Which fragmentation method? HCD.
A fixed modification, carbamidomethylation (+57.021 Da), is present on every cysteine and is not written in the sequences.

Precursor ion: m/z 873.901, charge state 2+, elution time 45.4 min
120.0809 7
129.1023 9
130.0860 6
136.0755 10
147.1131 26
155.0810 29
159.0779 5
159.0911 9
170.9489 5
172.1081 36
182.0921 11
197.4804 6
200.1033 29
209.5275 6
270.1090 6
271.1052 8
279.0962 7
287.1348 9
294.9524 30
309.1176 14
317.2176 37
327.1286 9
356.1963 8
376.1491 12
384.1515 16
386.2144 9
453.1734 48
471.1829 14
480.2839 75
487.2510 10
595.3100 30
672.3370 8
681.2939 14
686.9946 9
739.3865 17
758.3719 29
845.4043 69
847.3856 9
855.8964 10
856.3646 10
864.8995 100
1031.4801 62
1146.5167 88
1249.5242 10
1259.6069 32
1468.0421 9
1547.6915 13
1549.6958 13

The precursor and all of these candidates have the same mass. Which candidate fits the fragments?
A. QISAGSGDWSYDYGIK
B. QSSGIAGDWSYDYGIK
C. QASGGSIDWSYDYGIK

C. Matching b and y ions: 8 for A, 8 for B and 12 for C.

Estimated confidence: firm, 99%
Peak labels: 147.1131: y1, 317.2176: y3, 480.2839: y4, 595.3100: y5, 758.3719: y6, 845.4043: y7, 1031.4801: y8, 1146.5167: y9, 1259.6069: y10, 1547.6915: y14, 200.1033: b2, 287.1348: b3, 129.1023: y1-H2O, 130.0860: y1-NH3, 182.0921: b2-H2O, 270.1090: b3-NH3, 327.1286: b4-NH3, 384.1515: b5-NH3, 471.1829: b6-NH3, 1249.5242: b12-H2O, 172.1081: a2, 864.8995: p-H2O++, 159.0779: internal AS, 279.0962: internal YD, 136.0755: imm Y, 159.0911: imm W